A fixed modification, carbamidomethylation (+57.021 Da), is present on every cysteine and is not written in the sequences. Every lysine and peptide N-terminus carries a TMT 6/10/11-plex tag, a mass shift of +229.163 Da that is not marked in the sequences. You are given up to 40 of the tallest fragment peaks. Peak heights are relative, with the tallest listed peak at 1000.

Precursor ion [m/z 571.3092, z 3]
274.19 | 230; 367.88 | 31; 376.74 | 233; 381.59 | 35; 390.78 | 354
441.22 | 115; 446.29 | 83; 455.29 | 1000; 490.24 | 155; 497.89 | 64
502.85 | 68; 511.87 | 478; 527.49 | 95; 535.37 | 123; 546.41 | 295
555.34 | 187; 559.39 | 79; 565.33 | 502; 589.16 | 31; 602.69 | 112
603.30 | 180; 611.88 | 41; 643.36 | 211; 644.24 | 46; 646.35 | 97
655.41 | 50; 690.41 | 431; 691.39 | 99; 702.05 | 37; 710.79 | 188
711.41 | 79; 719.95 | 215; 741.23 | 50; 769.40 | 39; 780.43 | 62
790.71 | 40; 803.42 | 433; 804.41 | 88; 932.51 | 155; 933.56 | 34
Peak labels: y2 +VR 274.19, y4 +SE 490.24, y5 +L 603.30, y6 +S 690.41, y7 +L 803.42, y8 +E 932.51, y9 2+ +H 535.37, b4 643.36, b5 +H 780.43, b5 2+ 390.78, b6 2+ +E 455.29, b7 2+ +L 511.87, b8 2+ +S 555.34, b9 2+ +L 611.88, b10 2+ +S 655.41, b11 2+ +E 719.95, b12 2+ +V 769.40, b7-H2O 2+ 502.85, b8-H2O 2+ 546.41, b10-H2O 2+ 646.35, b11-H2O 2+ 710.79, b6-H2O 2+ or y12-H2O 3+ 446.29, parent-H2O 3+ 565.33, b4 isotope 644.24, y6 isotope 691.39, y7 isotope 804.41, y8 isotope 933.56
Peptide: QLGDHELSLSEVR
Assignment confidence: 0.99
Also possible: none found
Modified residues: only the fixed ones
Mass error: -2.7 ppm
Bond coverage: 9 of 12
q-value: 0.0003
Protein match: DnaJ homolog subfamily C member 3 (Dnajc3, Q9R0T3)
Position in protein: 234-246
Taxon: Rattus norvegicus
Observed mass: 1710.906 Da
Order not fixed by the main ion series: Q1-D4

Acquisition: Derived from Rattus norvegicus. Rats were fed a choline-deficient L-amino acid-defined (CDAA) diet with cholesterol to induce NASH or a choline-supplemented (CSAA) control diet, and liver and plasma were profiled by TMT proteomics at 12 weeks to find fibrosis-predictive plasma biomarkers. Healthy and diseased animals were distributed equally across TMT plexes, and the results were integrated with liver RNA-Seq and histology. The protease used was trypsin. Setup: Orbitrap Fusion Lumos, CID. Fragment tolerance: 0.5 m/z.